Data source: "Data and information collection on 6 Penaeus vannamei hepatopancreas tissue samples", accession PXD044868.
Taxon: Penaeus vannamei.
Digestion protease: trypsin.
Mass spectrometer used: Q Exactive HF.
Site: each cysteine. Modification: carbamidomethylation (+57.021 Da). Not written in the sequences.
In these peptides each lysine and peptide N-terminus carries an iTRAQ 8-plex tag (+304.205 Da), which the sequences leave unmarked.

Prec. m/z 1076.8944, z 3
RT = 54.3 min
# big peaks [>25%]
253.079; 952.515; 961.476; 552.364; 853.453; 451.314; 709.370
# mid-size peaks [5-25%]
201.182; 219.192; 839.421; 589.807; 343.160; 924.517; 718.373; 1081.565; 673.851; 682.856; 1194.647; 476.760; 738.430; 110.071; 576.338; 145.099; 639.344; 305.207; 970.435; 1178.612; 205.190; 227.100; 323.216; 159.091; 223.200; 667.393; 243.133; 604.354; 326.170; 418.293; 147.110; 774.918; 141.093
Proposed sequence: RDNYVPEVSALEEDIIEVDADTK
P(correct): 0.95
Modifications: only the fixed ones; Calculated mass: 3227.6659 Da; Observed mass: 3227.661 Da
Fragment ions: {"451.314": "y1", "552.364": "y2", "667.393": "y3", "738.430": "y4", "1081.565": "y7", "1194.647": "y8", "576.338": "b2", "853.453": "b4", "952.515": "b5", "476.760": "b5++", "1178.612": "b7", "589.807": "b7++", "639.344": "b8++", "682.856": "b9++", "718.373": "b10++", "774.918": "b11++", "961.476": "b14++", "673.851": "b9-H2O++", "709.370": "b10-H2O++", "924.517": "a5", "227.100": "internal-PE", "243.133": "internal-LE", "326.170": "internal-VPE"}